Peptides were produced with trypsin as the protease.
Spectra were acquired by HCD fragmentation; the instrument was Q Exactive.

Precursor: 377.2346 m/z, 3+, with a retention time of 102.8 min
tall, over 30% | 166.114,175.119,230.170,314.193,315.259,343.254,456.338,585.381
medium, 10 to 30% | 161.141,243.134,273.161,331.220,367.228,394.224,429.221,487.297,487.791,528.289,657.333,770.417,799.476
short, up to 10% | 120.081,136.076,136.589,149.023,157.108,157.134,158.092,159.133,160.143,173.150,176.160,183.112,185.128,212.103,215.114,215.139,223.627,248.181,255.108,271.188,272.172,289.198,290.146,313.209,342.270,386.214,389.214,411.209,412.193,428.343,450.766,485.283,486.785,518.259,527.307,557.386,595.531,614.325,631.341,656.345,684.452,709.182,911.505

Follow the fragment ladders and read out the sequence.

Precursor m/z 377.2346 at 3+ works out to 1128.682 Da neutral mass.

b-ion ladder, read starting at the N-terminus, from a single proton (1.007):
b1 343.254: +342.247 = L/I with the terminal +229.16
b2 456.338: +113.084 = L/I
b3 585.381: +129.043 = E
b4 684.452: +99.071 = V
b5 799.476: +115.024 = D
From the last b ion to the whole peptide (MH+, less water): 312.20 = a mass that would fit R + R

What the steps support is (tmt)-LLEVD<gap 312.20>; they leave the rest open. L is written for L/I.

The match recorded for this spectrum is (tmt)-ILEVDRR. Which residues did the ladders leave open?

Gap 312.20 -> RR (312.202)
The peptide's calculated mass is 1128.682 Da.

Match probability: 0.99
Peak identities:
157.108: y1-H2O
158.092: y1-NH3
166.114: y2^2
175.119: y1
215.114: y3-NH3^2
215.139: internal LE-CO
223.627: y3^2
230.170: cleaved tag
243.134: internal LE
273.161: y4^2
313.209: y2-H2O
314.193: y2-NH3
315.259: a1
331.220: y2
343.254: b1
394.224: y6^2
428.343: a2
429.221: y3-NH3
456.338: b2
527.307: y4-H2O
528.289: y4-NH3
557.386: a3
585.381: b3
656.345: y5-H2O
657.333: y5-NH3
684.452: b4
770.417: y6-NH3
799.476: b5